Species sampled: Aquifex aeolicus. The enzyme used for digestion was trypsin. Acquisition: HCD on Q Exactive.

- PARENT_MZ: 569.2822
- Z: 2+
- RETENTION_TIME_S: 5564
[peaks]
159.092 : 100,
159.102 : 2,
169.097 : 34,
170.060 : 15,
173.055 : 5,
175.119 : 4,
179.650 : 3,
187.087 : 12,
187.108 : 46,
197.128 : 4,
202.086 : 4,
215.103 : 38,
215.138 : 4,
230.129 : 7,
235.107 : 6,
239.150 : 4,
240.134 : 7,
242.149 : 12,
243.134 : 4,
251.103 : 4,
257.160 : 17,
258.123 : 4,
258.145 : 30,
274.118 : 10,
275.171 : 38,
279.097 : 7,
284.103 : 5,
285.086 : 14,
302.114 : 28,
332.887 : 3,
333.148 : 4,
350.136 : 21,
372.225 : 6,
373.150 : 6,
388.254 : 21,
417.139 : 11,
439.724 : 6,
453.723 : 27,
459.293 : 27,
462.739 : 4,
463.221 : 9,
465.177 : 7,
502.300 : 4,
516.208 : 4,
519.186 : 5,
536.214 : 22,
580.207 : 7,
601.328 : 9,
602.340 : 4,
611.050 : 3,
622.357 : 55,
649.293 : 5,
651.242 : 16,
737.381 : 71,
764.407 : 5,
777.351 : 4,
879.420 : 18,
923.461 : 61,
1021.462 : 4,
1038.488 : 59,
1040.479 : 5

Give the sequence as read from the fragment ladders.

The precursor ion at m/z 569.2822 carries charge 2+, so its neutral mass is 1136.550 Da.

The y ions, taken from the C-terminus, build up from water plus a proton (19.018):
y2 275.171: +256.153 = a gap, perhaps K + Q
y3 388.254: +113.083 = L/I
y4 459.293: +71.039 = A
y5 622.357: +163.064 = Y
y6 737.381: +115.024 = D
y7 923.461: +186.080 = W
y8 1038.488: +115.027 = D
Taking the last y ion from MH+ leaves 99.07 = V

b ladder, read from the N-terminal end, beginning with a proton (1.007):
b2 215.103: +214.096 = a gap, perhaps D + V
b4 516.208: +301.105 = a gap, perhaps D + W

What the steps support is VDWDYAL[gap 256.153]; they leave the rest open. Leu and Ile weigh the same, so both are written L.

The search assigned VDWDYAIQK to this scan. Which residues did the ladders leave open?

256.153 = QK (calculated 256.154)
Its calculated mass is 1136.550 Da, and the precursor gives 1136.550.

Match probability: 0.99
Matched peaks: 159.092 imm(W); 737.381 y6; 923.461 y7; 1038.488 y8; 622.357 y5; 187.108 a2; 275.171 y2; 215.103 b2; 258.145 y2-NH3; 302.114 internal-DW; 453.723 y7-NH3++; 459.293 y4; 536.214 internal-WDYA; 388.254 y3; 350.136 internal-DYA; 257.160 y2-H2O; 242.149 internal-IQ; 417.139 internal-DWD; 274.118 internal-DW-CO; 463.221 internal-DYAI; 580.207 internal-DWDY; 465.177 internal-WDY; 279.097 internal-DY; 235.107 internal-YA; 516.208 b4; 251.103 internal-DY-CO; 1021.462 y8-NH3